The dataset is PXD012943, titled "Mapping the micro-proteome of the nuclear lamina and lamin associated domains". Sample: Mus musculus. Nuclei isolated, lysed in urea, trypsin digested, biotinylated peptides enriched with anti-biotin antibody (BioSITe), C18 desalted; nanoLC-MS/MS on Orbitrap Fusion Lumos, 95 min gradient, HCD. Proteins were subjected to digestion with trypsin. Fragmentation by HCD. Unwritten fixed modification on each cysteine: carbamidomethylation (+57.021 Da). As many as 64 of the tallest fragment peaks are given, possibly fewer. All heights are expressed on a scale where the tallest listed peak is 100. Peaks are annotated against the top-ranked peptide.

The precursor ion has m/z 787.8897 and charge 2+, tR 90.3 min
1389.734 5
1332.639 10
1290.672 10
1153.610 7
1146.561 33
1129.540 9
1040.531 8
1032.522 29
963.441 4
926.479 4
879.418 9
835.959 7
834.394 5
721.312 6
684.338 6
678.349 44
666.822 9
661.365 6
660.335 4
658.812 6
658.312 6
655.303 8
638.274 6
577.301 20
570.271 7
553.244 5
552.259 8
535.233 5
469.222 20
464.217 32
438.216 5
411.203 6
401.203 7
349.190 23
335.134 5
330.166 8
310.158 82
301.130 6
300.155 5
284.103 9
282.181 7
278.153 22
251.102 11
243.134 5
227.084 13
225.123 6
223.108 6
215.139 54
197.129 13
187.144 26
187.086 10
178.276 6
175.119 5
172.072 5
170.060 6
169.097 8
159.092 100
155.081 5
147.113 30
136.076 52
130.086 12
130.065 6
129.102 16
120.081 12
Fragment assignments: y1 +K = 147.113, y2 +M = 278.153, y3 +A = 349.190, y4 +D = 464.217, y5 +I = 577.301, y6 +T = 678.349, y7 +K(+226.08) = 1032.522, y8 +N = 1146.561, y9 +W = 1332.639, y9++ = 666.822, b2 +EL = 243.134, y1-H2O = 129.102, y1-NH3 = 130.086, y6-H2O = 660.335, y8-NH3 = 1129.540, y9-NH3++ = 658.312, b2-H2O = 225.123, b3-H2O = 411.203, b5-H2O = 879.418, a2 = 215.139, internal IDA = 300.155, internal WN = 301.130, internal TID = 330.166, internal TIDA = 401.203, internal NK(+226.08) = 469.222, internal NK(+226.08)T-H2O = 552.259, internal NK(+226.08)T = 570.271, internal WNK(+226.08) = 655.303, internal K(+226.08)TID = 684.338, immonium W = 159.092, y9-NH3++ M+1 = 658.812
Leading candidate: ELWNK(+226.08)TIDAMK
Conf.: fairly high
Could also be: -
Molecular formula: C70H111N17O20S2; Calculated mass: 1573.7633 Da; Precursor mass error: +1.0 ppm; Share of listed intensity explained: 60%; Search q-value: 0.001